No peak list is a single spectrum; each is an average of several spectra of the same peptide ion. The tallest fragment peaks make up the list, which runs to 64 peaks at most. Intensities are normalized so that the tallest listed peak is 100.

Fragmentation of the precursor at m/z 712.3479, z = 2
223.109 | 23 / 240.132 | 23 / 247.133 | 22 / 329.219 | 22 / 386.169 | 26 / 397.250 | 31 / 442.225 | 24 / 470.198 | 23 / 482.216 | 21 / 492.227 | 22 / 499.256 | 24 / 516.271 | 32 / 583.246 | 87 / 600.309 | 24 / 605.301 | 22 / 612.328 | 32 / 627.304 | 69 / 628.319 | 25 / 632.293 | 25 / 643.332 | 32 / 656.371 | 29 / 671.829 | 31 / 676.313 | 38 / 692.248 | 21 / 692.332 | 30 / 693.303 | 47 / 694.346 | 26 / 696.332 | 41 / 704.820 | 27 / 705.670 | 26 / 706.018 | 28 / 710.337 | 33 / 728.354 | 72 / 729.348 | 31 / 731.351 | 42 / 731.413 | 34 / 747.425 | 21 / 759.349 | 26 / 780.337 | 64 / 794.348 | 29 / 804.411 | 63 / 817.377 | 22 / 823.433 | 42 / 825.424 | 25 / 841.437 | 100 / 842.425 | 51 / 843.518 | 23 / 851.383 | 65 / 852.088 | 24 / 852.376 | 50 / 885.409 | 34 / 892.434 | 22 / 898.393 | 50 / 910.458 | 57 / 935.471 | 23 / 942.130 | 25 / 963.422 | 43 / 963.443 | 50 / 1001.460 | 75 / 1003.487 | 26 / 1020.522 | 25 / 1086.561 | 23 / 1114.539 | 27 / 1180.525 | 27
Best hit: LEQAGQTIC[Carbamidomethyl]ISGF
Chance of being right: 99%
Calculated mass: 1422.6813 Da; Order taken from the database: L1-A4, G12-F13
Labelled peaks: 841.437: b8, 583.246: y5, 1001.460: b9, 728.354: b7, 627.304: b6, 823.433: b8-H2O, 696.332: y6, 710.337: b7-H2O, 729.348: b7 isotope, 1114.539: b10, 386.169: EQAG internal, 442.225: b4, 499.256: b5, 223.109: y2, 1086.561: a10, 482.216: b5-NH3

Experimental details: The sample originates from Zea mays. Fragmentation method: CID.